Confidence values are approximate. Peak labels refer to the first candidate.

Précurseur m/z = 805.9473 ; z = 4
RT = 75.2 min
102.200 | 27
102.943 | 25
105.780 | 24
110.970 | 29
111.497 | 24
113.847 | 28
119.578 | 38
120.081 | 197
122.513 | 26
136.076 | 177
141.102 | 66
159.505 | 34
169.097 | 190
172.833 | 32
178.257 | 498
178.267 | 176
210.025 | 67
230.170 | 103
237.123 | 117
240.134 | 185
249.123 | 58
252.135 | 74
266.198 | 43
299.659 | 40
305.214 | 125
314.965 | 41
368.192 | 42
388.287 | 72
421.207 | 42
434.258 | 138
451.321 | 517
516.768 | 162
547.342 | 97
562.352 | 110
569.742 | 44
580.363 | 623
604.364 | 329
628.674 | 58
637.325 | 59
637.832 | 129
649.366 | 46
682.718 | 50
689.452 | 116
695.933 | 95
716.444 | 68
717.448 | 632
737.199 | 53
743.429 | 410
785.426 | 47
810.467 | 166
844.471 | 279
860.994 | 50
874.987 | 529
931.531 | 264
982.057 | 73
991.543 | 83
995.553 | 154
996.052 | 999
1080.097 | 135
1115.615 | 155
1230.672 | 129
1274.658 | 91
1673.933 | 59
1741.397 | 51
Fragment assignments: y1 451.321, y2 580.363, y3 743.429, y4 844.471, y5 991.543, y8 1230.672, b1 434.258, b2 547.342, b3 604.364, b4 717.448, b8^2 695.933, b10^2 810.467, b11^2 874.987, b12^2 931.531, b13^2 996.052, b15^2 1080.097, b16^2 1115.615, y2-H2O 562.352, a4 689.452, PA-CO internal 141.102, PA internal 169.097, PAA internal 240.134, FT internal 249.123, immonium F 120.081, immonium Y 136.076, whole tag 305.214
Match: (tmtpro)-ELGLPSGK(tmtpro)NDEIEPAAFTYEK(tmtpro) (prob. 99%)
Formula: C127[13C]21H233N27[15N]6O45 | Calculated mass: 3219.7485 Da | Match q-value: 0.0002 | Neutral mass: 3219.760 Da

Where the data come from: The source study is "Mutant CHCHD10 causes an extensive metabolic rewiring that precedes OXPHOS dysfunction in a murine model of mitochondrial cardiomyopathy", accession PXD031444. organism=Mus musculus. Protease used: trypsin. Setup: Orbitrap Fusion Lumos, HCD.